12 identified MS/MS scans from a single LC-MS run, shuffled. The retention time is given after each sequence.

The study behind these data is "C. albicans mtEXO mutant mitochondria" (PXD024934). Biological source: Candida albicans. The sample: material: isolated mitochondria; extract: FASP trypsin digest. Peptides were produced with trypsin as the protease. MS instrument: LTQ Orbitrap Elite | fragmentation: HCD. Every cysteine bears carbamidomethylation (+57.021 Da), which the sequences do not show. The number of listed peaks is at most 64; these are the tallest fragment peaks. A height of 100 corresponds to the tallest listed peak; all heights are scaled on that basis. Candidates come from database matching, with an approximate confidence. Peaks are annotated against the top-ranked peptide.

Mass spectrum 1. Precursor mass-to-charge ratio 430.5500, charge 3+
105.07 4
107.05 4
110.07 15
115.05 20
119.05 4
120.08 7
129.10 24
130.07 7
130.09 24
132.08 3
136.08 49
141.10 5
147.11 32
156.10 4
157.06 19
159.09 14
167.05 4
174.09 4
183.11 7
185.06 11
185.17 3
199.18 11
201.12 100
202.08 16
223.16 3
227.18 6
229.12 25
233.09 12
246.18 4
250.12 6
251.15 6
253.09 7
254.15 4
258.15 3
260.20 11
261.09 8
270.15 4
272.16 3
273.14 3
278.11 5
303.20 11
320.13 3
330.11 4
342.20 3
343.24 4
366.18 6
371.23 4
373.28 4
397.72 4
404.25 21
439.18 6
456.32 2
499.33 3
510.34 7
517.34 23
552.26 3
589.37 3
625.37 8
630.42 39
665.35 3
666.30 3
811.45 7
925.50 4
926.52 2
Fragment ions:
m/z 147.11: y1
m/z 260.20: y2
m/z 373.28: y3
m/z 510.34: y4
m/z 625.37: y5
m/z 811.45: y6
m/z 925.50: y7
m/z 202.08: b2
m/z 129.10: y1-H2O
m/z 130.09: y1-NH3
m/z 397.72: y6-NH3(2+)
m/z 185.06: b2-NH3
m/z 174.09: a2
m/z 366.18: internal DHL
m/z 439.18: internal WDH
m/z 552.26: internal WDHL
m/z 110.07: immonium H
m/z 136.08: immonium Y
m/z 159.09: immonium W
Leading candidate: SNYNWDHLLK 99%
RT: 77.2 min

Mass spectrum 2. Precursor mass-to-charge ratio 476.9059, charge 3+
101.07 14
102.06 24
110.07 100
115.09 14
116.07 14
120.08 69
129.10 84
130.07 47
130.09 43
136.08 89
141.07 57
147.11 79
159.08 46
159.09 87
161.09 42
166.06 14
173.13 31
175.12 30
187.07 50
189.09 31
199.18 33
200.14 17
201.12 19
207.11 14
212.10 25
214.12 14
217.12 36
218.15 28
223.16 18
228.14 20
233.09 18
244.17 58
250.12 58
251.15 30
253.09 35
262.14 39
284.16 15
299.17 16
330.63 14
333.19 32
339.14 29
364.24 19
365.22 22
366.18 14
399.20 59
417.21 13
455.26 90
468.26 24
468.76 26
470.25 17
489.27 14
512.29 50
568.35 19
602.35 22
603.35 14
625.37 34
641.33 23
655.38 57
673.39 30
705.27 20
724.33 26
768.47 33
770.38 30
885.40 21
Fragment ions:
m/z 147.11: y1
m/z 262.14: y2
m/z 399.20: y3
m/z 512.29: y4
m/z 625.37: y5
m/z 705.27: b5
m/z 129.10: y1-H2O
m/z 130.09: y1-NH3
m/z 364.24: internal IIH
m/z 366.18: internal IHD
m/z 110.07: immonium H
m/z 159.09: immonium W
Leading candidate: KDDCWVIIHDK 99%
RT: 54.6 min

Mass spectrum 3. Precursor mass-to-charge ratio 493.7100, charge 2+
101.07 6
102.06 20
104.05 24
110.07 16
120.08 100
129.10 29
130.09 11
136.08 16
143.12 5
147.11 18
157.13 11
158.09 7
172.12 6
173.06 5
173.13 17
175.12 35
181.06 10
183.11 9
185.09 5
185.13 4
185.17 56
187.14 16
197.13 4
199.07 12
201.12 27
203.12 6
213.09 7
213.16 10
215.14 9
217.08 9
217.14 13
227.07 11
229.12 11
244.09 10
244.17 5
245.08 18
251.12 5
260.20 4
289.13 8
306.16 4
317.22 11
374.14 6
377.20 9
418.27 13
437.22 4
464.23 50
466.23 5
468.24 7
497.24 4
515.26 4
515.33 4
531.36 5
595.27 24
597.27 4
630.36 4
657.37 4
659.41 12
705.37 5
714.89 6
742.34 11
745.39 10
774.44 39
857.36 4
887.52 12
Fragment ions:
m/z 175.12: y1
m/z 306.16: y2
m/z 377.20: y3
m/z 464.23: y4
m/z 595.27: y5
m/z 742.34: y6
m/z 857.36: y7
m/z 245.08: b2
m/z 158.09: y1-NH3
m/z 289.13: y2-NH3
m/z 227.07: b2-H2O
m/z 374.14: b3-H2O
m/z 102.06: a1
m/z 217.08: a2
m/z 104.05: immonium M
m/z 120.08: immonium F
Leading candidate: EDFMSAMR 99%
Likely co-fragmented peptide: VLDGALTGLK (2+), giving y1 147.11, b2 213.16, y2 260.20, y3 317.22, y4 418.27, y5 531.36, y7 659.41, y8 774.44, y9 887.52
RT: 73.7 min

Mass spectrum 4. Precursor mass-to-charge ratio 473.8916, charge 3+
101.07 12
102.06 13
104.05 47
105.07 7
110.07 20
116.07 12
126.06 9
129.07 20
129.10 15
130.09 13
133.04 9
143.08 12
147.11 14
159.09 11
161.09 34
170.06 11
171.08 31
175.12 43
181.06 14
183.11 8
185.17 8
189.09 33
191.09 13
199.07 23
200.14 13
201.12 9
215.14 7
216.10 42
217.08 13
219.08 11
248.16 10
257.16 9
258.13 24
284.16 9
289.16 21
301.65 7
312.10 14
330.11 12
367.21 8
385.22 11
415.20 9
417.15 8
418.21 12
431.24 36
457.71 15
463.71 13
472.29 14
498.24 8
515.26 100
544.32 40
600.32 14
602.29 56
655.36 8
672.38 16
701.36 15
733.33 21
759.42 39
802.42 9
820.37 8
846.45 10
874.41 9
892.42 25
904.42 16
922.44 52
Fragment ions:
m/z 147.11: y1
m/z 248.16: y2
m/z 385.22: y3
m/z 600.32: y5
m/z 701.36: y6
m/z 802.42: y7
m/z 216.10: b2
m/z 820.37: b7
m/z 129.10: y1-H2O
m/z 130.09: y1-NH3
m/z 116.07: y2-NH3(2+)
m/z 367.21: y3-H2O
m/z 199.07: b2-NH3
m/z 101.07: immonium Q
m/z 102.06: immonium E
m/z 110.07: immonium H
m/z 133.04: immonium C(cam)
Leading candidate: TNIECTTSQHTK 99%
Likely co-fragmented peptide: TSSQLNAAR (2+), giving y1 175.12, b2 189.09, y4 431.24, y5 544.32, y6 672.38, y7 759.42, y8 846.45
RT: 20.8 min

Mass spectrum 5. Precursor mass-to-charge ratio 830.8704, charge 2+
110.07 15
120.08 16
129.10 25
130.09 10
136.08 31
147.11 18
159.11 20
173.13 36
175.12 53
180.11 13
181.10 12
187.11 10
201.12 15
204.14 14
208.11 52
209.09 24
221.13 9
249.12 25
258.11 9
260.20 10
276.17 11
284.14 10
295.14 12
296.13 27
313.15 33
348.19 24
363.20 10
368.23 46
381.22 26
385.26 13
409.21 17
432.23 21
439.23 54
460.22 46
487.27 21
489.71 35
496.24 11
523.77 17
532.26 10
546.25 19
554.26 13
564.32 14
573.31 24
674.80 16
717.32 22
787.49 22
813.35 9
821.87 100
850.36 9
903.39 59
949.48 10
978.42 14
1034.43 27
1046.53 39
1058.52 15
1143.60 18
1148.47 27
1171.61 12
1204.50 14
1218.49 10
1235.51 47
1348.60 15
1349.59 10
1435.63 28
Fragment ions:
m/z 175.12: y1
m/z 276.17: y2
m/z 439.23: y3
m/z 554.26: y4
m/z 717.32: y5
m/z 903.39: y7
m/z 1034.43: y8
m/z 1148.47: y9
m/z 1235.51: y10
m/z 1348.60: y11
m/z 674.80: y11(2+)
m/z 1435.63: y12
m/z 313.15: b3
m/z 1218.49: y10-NH3
m/z 208.11: b2-H2O
m/z 209.09: b2-NH3
m/z 295.14: b3-H2O
m/z 296.13: b3-NH3
m/z 409.21: b4-NH3
m/z 496.24: b5-NH3
m/z 1204.50: b11-H2O
m/z 821.87: precursor-H2O(2+)
m/z 173.13: internal SL-CO
m/z 201.12: internal SL
m/z 136.08: immonium Y
Leading candidate: QPSLSNMGEYDYTR 99%
RT: 74.1 min

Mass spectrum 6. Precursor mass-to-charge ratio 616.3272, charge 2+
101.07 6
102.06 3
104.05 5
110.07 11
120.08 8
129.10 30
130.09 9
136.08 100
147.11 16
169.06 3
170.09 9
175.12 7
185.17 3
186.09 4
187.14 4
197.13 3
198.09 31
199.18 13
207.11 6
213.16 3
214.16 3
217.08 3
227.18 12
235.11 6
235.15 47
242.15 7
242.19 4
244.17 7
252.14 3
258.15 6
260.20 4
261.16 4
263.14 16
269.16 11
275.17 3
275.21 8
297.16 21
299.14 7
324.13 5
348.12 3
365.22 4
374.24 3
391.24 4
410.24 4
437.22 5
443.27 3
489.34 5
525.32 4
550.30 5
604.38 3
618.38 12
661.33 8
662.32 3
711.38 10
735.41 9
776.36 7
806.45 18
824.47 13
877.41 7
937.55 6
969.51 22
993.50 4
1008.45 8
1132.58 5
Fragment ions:
m/z 147.11: y1
m/z 275.21: y2
m/z 489.34: y4
m/z 735.41: y6
m/z 806.45: y7
m/z 969.51: y8
m/z 1132.58: y9
m/z 263.14: b2
m/z 129.10: y1-H2O
m/z 130.09: y1-NH3
m/z 235.15: a2
m/z 207.11: internal YA-CO
m/z 217.08: internal DT
m/z 235.11: internal YA
m/z 242.19: internal LK
m/z 348.12: internal MDT
m/z 104.05: immonium M
m/z 136.08: immonium Y
Leading candidate: VYYAMDTLKK 99%
RT: 51.0 min

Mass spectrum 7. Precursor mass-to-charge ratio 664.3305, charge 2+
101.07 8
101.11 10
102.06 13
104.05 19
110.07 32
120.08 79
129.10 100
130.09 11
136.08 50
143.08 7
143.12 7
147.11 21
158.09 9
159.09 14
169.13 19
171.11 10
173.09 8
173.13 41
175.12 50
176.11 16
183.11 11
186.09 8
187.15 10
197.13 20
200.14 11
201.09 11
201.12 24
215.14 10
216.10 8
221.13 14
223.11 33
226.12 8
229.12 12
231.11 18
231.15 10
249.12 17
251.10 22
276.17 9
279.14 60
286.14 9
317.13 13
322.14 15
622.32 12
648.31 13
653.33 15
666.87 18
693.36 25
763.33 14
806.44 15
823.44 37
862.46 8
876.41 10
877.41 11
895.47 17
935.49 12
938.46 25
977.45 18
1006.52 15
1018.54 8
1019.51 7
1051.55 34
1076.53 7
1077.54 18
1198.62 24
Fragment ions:
m/z 175.12: y1
m/z 622.32: y6
m/z 693.36: y7
m/z 806.44: y8
m/z 935.49: y9
m/z 1006.52: y10
m/z 1077.54: y11
m/z 251.10: b2
m/z 322.14: b3
m/z 158.09: y1-NH3
m/z 223.11: a2
m/z 102.06: immonium E
m/z 136.08: immonium Y
Leading candidate: SYAAEIASSVSSR 99%
Likely co-fragmented peptide: KFLDGIYVSER (2+), giving b2 276.17, y5 653.33, y7 823.44, y8 938.46, y9 1051.55, y10 1198.62
RT: 74.0 min

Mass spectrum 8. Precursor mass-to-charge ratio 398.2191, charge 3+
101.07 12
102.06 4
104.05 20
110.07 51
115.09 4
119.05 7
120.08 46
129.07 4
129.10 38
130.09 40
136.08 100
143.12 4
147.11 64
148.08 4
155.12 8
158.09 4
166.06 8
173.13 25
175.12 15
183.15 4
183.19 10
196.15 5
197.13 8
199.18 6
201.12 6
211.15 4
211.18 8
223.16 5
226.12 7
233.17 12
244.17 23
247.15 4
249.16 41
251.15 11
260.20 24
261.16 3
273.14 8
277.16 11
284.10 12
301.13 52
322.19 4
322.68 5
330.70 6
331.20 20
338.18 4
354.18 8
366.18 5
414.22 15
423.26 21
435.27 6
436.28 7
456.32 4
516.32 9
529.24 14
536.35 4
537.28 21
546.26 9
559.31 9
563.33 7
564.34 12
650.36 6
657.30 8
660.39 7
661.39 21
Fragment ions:
m/z 147.11: y1
m/z 260.20: y2
m/z 423.26: y3
m/z 536.35: y4
m/z 301.13: b2
m/z 414.22: b3
m/z 529.24: b4
m/z 657.30: b5
m/z 129.10: y1-H2O
m/z 130.09: y1-NH3
m/z 273.14: a2
m/z 223.16: internal HL-CO
m/z 249.16: internal LY-CO
m/z 251.15: internal HL
m/z 277.16: internal LY
m/z 366.18: internal HLD
m/z 101.07: immonium Q
m/z 110.07: immonium H
m/z 136.08: immonium Y
Leading candidate: YHLDQLYIK 99%
RT: 71.3 min

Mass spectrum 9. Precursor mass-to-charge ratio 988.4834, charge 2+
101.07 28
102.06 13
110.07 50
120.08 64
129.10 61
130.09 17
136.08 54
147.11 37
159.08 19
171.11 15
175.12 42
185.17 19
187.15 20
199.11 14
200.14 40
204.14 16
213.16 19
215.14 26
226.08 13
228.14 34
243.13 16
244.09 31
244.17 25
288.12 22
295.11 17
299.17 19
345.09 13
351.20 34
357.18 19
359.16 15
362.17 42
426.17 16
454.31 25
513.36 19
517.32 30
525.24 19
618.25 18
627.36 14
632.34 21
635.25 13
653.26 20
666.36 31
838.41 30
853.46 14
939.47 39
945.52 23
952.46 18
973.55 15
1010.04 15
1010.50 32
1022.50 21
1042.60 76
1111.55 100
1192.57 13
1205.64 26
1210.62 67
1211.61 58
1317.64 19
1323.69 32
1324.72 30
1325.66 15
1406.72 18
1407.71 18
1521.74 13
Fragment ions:
m/z 175.12: y1
m/z 666.36: y6
m/z 838.41: y8
m/z 939.47: y9
m/z 1010.50: y10
m/z 1111.55: y11
m/z 1210.62: y12
m/z 1323.69: y13
m/z 159.08: b2
m/z 288.12: b3
m/z 359.16: b4
m/z 653.26: b6
m/z 635.25: b6-H2O
m/z 102.06: immonium E
m/z 120.08: immonium F
Leading candidate: TGEAFM(ox)IVTATGDSTFVGR 99%
RT: 108.2 min

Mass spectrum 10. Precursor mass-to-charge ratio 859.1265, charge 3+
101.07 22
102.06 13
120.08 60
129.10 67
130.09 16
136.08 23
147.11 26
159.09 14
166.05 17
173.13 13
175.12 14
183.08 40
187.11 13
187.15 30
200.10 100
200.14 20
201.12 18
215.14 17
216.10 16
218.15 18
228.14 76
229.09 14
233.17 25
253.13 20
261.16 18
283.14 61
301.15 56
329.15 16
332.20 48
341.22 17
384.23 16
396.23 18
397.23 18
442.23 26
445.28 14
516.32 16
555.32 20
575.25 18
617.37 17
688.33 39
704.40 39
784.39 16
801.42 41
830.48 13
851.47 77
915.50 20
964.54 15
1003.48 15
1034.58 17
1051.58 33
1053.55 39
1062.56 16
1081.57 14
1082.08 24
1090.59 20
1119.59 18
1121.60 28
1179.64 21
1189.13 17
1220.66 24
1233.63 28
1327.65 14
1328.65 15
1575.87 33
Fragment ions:
m/z 147.11: y1
m/z 218.15: y2
m/z 332.20: y3
m/z 445.28: y4
m/z 516.32: y5
m/z 617.37: y6
m/z 704.40: y7
m/z 851.47: y8
m/z 964.54: y9
m/z 1051.58: y10
m/z 1179.64: y11
m/z 1575.87: y14
m/z 1081.57: y19(2+)
m/z 200.10: b2
m/z 301.15: b3
m/z 129.10: y1-H2O
m/z 130.09: y1-NH3
m/z 200.14: y2-H2O
m/z 201.12: y2-NH3
m/z 183.08: b2-NH3
m/z 283.14: b3-H2O
m/z 396.23: b4-H2O
m/z 187.15: internal TI-CO
m/z 215.14: internal TI
m/z 216.10: internal NT
m/z 228.14: internal IN
m/z 229.09: internal NN
m/z 233.17: internal IF-CO
m/z 261.16: internal IF
m/z 397.23: internal PWL
m/z 101.07: immonium Q
m/z 102.06: immonium E
m/z 120.08: immonium F
m/z 159.09: immonium W
m/z 1082.08: y19(2+)+i
Leading candidate: AQTINNTEKPWLQSIFSTAINAK 99%
RT: 138.2 min

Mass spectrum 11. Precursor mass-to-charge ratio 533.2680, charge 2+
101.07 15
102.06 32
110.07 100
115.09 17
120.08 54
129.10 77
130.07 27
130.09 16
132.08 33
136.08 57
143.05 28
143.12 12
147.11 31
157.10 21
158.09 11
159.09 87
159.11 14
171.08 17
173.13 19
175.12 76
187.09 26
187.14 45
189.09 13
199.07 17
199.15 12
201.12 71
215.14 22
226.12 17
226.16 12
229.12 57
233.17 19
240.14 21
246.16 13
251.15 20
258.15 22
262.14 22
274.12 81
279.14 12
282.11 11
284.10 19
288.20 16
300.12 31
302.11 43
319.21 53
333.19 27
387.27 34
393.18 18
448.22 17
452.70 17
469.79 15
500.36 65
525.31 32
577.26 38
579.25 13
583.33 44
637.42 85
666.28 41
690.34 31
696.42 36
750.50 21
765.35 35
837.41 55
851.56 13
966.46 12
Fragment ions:
m/z 175.12: y1
m/z 333.19: y3
m/z 448.22: y4
m/z 577.26: y5
m/z 690.34: y6
m/z 837.41: y7
m/z 966.46: y8
m/z 229.12: b2
m/z 158.09: y1-NH3
m/z 201.12: a2
m/z 102.06: immonium E
m/z 120.08: immonium F
Leading candidate: VEFLEDASR 99%
Likely co-fragmented peptide: DWVSGEMDK (2+), giving y1 147.11, y2 262.14, b2 302.11, y3 393.18, y5 579.25, y6 666.28, y7 765.35
RT: 64.8 min

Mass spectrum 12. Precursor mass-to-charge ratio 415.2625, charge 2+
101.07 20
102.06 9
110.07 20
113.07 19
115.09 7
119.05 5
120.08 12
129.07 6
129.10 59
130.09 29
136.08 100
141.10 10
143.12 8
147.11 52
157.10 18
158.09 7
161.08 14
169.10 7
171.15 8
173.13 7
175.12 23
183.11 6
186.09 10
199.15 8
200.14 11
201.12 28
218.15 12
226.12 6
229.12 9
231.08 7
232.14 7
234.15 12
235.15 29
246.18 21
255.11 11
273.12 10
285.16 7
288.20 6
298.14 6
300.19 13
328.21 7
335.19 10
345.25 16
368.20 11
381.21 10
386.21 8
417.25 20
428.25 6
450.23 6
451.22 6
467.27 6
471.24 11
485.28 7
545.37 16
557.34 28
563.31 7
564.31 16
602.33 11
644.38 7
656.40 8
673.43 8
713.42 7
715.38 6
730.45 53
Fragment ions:
m/z 147.11: y1
m/z 246.18: y2
m/z 345.25: y3
m/z 545.37: y5
m/z 673.43: y6
m/z 730.45: y7
m/z 157.10: b2
m/z 285.16: b3
m/z 485.28: b5
m/z 130.09: y1-NH3
m/z 656.40: y6-NH3
m/z 328.21: y6-H2O(2+)
m/z 713.42: y7-NH3
m/z 467.27: b5-H2O
m/z 129.10: a2
m/z 255.11: internal GQS-H2O
m/z 273.12: internal GQS
m/z 300.19: internal SIV
m/z 386.21: internal GQSI
m/z 428.25: internal QSIV
m/z 101.07: immonium Q
Leading candidate: VGQSIVVK 99%
RT: 34.0 min